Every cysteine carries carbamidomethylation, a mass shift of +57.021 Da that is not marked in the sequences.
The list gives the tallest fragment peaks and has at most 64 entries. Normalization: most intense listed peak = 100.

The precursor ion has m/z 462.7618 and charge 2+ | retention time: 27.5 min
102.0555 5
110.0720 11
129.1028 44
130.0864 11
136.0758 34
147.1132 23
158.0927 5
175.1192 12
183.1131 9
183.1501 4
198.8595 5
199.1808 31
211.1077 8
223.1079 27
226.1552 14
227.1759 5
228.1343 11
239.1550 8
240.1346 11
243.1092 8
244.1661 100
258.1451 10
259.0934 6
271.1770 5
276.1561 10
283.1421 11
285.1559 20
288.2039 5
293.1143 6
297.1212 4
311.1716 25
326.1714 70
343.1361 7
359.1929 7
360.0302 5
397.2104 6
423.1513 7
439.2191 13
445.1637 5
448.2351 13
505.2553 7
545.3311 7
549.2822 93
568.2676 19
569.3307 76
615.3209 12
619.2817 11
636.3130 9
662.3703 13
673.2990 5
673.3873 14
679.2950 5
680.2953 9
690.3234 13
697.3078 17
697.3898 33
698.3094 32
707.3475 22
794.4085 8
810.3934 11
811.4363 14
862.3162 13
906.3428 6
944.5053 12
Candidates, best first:
1. INGAPIDPK | 0.99
PTMs: none; Formula: C41H69N11O13; Calculated monoisotopic mass: 923.5076 Da; Error: +1.5 ppm; Explained intensity: 42%; Backbone bonds with an ion: 7 of 8; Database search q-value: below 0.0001; From protein: 5'-nucleotidase, C-terminal domain protein (Modular protein) (FUT82_02800, A0A0B7GW18); Protein positions: 513-521; Residues whose order the peaks leave open: P5-I6
Interpreted peaks: y2 244.1661, y5 569.3307, internal-PID 326.1714, y1-H2O 129.1028, y7 697.3898, y1 147.1132, b3 285.1559, y2-H2O 226.1552, y8 811.4363, b2 228.1343, y1-NH3 130.0864, y8-NH3 794.4085, b2-NH3 211.1077, internal-NGA 243.1092, y3 359.1929, y8-H2O²⁺ 397.2104
Probable second peptide in the scan: EGQKPNAITCLR/3 at m/z 462.91, with y1 175.1192, y2 288.2039, y3 448.2351, y4 549.2822, y5 662.3703, y8 944.5053

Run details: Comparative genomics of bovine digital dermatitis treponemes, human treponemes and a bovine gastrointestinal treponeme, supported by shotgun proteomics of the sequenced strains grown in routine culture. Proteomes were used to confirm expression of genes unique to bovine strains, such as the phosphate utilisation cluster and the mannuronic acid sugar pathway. Protein cleavage by trypsin. Measurements were performed with Q Exactive as the instrument.